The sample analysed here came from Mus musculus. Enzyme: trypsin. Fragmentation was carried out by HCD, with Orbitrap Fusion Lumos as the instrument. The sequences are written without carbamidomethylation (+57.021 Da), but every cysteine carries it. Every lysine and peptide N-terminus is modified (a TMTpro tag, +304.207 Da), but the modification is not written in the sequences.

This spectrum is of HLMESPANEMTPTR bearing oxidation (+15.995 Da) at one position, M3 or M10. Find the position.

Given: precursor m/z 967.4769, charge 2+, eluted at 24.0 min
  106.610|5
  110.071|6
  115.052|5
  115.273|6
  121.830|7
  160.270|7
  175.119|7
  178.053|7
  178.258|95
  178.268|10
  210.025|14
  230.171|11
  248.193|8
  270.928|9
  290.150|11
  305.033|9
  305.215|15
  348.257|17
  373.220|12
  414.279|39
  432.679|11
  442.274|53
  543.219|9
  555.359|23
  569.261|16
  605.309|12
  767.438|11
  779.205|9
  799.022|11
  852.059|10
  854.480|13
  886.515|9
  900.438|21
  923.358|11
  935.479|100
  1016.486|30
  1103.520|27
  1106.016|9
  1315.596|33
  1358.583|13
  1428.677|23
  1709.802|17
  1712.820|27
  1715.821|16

The modification is placed on M3, which gives HLM[Oxidation]ESPANEMTPTR. The signal assigned to y5 at 605.309, y9 at 1016.486 and y10 at 1103.520 is compatible with M3 and not with M10.

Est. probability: 0.99
Labelled peaks: 175.119 [y1 +R]; 373.220 [y3 +PT]; 605.309 [y5 +MT]; 1016.486 [y9]; 1103.520 [y10 +S]; 442.274 [b1 +H]; 555.359 [b2 +L]; 1315.596 [y12-CH4SO]; 1428.677 [y13-CH4SO]; 767.438 [b4-CH4SO]; 414.279 [a1]; 935.479 [precursor-CH4SO 2+]; 110.071 [immonium H]; 305.215 [whole tag]